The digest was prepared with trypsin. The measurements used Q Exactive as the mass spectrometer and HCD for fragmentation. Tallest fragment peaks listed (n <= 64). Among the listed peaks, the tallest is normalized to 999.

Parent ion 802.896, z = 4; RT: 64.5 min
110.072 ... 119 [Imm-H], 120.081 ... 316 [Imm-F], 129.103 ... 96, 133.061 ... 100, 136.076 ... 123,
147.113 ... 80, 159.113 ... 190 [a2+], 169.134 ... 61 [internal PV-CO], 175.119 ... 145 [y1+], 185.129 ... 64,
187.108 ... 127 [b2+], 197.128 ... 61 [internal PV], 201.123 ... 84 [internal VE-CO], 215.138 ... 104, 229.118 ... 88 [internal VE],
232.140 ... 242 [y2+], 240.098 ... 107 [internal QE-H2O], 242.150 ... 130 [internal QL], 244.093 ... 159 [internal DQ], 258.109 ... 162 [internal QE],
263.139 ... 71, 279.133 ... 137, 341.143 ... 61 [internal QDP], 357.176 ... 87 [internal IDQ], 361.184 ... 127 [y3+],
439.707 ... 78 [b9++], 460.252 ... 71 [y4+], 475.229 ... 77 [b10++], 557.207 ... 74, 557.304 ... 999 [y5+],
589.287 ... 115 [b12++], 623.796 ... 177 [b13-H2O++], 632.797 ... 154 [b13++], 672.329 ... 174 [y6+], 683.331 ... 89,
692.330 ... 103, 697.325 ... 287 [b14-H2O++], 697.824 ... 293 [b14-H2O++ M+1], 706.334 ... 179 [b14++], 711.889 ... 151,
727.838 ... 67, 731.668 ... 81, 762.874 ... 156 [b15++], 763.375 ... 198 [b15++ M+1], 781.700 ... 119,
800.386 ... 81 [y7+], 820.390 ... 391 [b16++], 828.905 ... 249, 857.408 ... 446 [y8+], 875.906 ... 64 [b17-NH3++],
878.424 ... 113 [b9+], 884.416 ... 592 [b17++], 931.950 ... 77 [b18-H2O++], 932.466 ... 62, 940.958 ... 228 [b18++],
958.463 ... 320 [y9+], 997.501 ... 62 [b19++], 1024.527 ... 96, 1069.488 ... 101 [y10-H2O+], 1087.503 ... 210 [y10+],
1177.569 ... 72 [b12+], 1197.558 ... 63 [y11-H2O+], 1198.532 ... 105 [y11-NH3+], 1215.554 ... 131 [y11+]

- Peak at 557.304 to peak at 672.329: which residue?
  A difference of 115.025 is observed; it matches aspartate (D), residue mass 115.027.

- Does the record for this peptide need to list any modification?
  Negative.

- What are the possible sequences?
  SVASTHTGHAVESFIDQLLQETGQDPVEGR (99%)

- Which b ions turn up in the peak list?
  b2, b9, b10, b12, b13, b14, b15, b16, b17, b18 and b19.

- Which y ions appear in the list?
  y1, y2, y3, y4, y5, y6, y7, y8, y9, y10 and y11.

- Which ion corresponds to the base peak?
  m/z: 557.304 | Ion: y5+ | Description: the last 5 residues (PVEGR), charge 1+